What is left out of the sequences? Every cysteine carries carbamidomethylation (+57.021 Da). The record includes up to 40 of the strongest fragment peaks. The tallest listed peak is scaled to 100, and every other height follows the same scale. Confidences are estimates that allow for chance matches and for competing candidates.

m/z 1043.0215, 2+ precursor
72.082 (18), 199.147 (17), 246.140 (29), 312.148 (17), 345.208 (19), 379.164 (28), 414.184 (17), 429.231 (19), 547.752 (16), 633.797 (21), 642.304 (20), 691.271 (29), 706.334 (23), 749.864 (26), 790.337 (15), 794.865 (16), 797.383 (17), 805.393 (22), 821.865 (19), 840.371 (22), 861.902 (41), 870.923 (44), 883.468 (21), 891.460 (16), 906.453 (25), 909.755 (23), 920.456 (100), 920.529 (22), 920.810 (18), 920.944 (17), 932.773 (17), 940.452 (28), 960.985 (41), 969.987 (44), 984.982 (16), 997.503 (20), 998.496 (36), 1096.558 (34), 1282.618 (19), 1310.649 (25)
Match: VDRPADETIVEGEVTEVVGA, probability 0.90
Modifications: none; Molecular formula: C88H145N23O35; Share of listed intensity explained: 51%; Cleavages seen: 8 of 19; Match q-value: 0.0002; Protein: Small ribosomal subunit protein eS1 (L484_006165, W9QKG7); Protein positions: 243-262; Observed mass: 2084.028 Da; Stretches of unproven order: V1-I9, E11-G12, V14-E16
Labelled peaks: 246.140: y_3, 345.208: y_4, 997.503: b_9, 1096.558: b_10, 1282.618: b_12, 706.334: b_13++, 870.923: b_16++, 920.456: b_17++, 969.987: b_18++, 998.496: b_19++, 984.982: y_19-NH3++, 797.383: b_15-H2O++, 861.902: b_16-H2O++, 960.985: b_18-H2O++, 429.231: VTEV internal, 72.082: Imm-V

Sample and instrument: Sample organism: Morus alba. Peptides were generated by digestion with trypsin. Acquisition details: instrument 6550 iFunnel Q-TOF LC/MS, fragmentation CID.